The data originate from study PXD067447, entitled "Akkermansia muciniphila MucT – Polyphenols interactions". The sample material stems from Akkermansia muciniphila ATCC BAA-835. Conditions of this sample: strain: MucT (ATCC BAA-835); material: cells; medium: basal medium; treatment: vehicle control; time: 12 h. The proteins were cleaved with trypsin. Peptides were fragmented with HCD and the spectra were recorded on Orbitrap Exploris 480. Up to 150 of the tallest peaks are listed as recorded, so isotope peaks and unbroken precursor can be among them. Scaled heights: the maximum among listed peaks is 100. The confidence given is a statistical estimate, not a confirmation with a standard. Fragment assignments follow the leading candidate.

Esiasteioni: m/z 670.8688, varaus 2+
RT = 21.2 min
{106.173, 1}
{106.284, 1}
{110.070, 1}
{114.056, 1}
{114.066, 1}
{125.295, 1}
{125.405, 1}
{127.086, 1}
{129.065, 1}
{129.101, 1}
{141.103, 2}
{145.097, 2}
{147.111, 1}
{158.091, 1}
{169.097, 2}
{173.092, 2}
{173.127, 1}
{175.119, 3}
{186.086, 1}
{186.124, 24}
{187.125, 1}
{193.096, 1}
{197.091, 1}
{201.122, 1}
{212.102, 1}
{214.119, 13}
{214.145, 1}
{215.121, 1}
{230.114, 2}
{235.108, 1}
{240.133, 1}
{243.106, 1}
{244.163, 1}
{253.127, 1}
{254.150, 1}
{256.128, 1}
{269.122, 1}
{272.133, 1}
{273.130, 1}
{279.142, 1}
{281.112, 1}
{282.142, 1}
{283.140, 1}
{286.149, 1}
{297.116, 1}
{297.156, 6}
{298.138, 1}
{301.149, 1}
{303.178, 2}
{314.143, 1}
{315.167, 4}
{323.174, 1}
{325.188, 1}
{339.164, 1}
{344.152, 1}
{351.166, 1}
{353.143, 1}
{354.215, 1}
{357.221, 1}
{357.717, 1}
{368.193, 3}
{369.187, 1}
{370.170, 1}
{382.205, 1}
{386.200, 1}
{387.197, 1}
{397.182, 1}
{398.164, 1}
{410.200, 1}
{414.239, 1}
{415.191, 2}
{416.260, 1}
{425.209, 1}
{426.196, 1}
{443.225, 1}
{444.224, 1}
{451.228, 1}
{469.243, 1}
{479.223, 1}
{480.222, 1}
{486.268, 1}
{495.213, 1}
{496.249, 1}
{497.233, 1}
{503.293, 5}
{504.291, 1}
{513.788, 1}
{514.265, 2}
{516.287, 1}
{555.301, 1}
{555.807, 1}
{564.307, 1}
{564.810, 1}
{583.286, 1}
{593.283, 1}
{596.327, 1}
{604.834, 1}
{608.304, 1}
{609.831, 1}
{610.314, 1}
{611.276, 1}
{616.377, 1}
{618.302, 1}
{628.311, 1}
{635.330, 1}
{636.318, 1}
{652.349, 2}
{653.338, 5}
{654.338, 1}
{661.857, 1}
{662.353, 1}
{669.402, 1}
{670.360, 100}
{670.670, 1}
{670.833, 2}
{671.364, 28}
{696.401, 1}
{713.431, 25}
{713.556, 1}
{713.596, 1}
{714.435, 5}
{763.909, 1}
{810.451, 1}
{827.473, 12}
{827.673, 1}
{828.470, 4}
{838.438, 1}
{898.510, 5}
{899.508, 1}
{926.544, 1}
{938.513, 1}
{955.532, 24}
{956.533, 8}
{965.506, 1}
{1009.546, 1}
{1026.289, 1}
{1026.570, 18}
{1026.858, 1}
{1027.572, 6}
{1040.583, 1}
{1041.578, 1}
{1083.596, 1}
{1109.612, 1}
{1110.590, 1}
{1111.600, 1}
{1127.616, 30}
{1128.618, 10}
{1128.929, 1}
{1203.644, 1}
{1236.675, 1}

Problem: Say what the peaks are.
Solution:
y1 +R	175.119
y2 +Q	303.178
y3 +L	416.260
y4 +S	503.293
y5 +I	616.377
y6 +P	713.431
y6^2+	357.221
y7 +N	827.473
y7^2+	414.239
y8 +A	898.510
y9 +G	955.532
y10 +A	1026.570
y10^2+	513.788
y11 +T	1127.616
y11^2+	564.307
b2 +NV	214.119
b3 +T	315.167
b4 +A	386.200
b5 +G	443.225
b6 +A	514.265
b9 +NPI	838.438
y1-17	158.091
y2-17	286.149
y4-17	486.268
y6-17	696.401
y7-17	810.451
y9-17	938.513
y10-17	1009.546
y11-18	1109.612
y11-17	1110.590
y11-18^2+	555.301
b2-17	197.091
b3-18	297.156
b3-17	298.138
b4-18	368.193
b5-17	426.196
b6-18	496.249
b6-17	497.233
b7-17	611.276
a2	186.124
prec-18^2+	661.857
internal-AG	129.065
internal-TA-28	145.097
internal-TA	173.092
internal-VT-28	173.127
internal-AN	186.086
internal-VT	201.122
internal-NP	212.102
internal-TAG	230.114
internal-GAN	243.106
internal-ANP	283.140
internal-TAGA	301.149
internal-AGAN	314.143
internal-NPI	325.188
a2 13C	187.125
b2 13C	215.121
b5 13C	444.224
y11-18^2+ 13C	555.807
y11^2+ 13C	564.810
prec-18^2+ 13C	662.353
y6 13C	714.435
y7 13C	828.470
y8 13C	899.508
y9 13C	956.533
y10 13C	1027.572
y11-17 13C	1111.600
y11 13C	1128.618

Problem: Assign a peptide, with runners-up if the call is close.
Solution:
* NVTAGANPISLQR (99%)

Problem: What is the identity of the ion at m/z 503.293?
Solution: The ion at m/z 503.293 is y4, corresponding to the last 4 residues (SLQR), charge 1+.

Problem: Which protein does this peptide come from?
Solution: Chaperonin GroEL (groEL, B2UKV8), residues 105 to 117.

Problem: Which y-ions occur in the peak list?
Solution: y1, y2, y3, y4, y5, y6, y7, y8, y9, y10 and y11.